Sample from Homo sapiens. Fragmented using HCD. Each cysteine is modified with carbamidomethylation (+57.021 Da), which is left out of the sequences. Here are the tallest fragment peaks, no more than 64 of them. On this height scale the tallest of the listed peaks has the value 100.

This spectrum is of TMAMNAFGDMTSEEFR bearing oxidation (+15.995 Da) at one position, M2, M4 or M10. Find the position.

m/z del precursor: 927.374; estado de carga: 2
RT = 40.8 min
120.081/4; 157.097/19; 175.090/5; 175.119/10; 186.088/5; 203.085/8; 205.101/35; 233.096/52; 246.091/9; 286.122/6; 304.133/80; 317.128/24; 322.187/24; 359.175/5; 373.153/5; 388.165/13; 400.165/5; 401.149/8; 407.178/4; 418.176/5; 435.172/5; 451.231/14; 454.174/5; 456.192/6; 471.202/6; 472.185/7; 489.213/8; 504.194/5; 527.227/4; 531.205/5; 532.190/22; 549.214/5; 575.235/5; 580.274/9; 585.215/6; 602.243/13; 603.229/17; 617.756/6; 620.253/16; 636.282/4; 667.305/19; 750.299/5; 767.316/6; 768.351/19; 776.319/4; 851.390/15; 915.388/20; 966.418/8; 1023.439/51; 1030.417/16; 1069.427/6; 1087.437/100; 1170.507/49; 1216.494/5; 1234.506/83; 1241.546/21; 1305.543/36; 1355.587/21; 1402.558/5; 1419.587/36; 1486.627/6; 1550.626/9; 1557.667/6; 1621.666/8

The ion evidence from y9 at 1087.437, y10 at 1234.506 and y12 at 1419.587 matches a modified M10 and not a modification on M4. The assignment to M10 agrees with b3 at 304.133, y9 at 1087.437 and y10 at 1234.506, while the assignment to M2 does not. The modification sits at M10, so the peptide is TMAMNAFGDM(+15.99)TSEEFR.

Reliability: confident, 99%
Peak annotations:
immonium F	120.081
internal MA-CO	175.090
y1	175.119
internal NA	186.088
internal MA	203.085
a2	205.101
b2	233.096
internal MN	246.091
b3-H2O	286.122
b3	304.133
internal AMN	317.128
y2	322.187
internal AMNA	388.165
a4	407.178
b4	435.172
y3	451.231
b5-H2O	531.205
b5-NH3	532.190
b5	549.214
y4	580.274
b6-H2O	602.243
b6-NH3	603.229
y10²⁺	617.756
b6	620.253
y5	667.305
b7-NH3	750.299
b7	767.316
y6	768.351
y7-CH4SO	851.390
y7	915.388
y8-CH4SO	966.418
y9-CH4SO	1023.439
y8	1030.417
y9-H2O	1069.427
y9	1087.437
y10-CH4SO	1170.507
y10-H2O	1216.494
y10	1234.506
y11-CH4SO	1241.546
y11	1305.543
y12-CH4SO	1355.587
y12-NH3	1402.558
y12	1419.587
y13-CH4SO	1486.627
y13	1550.626
y14-CH4SO	1557.667
y14	1621.666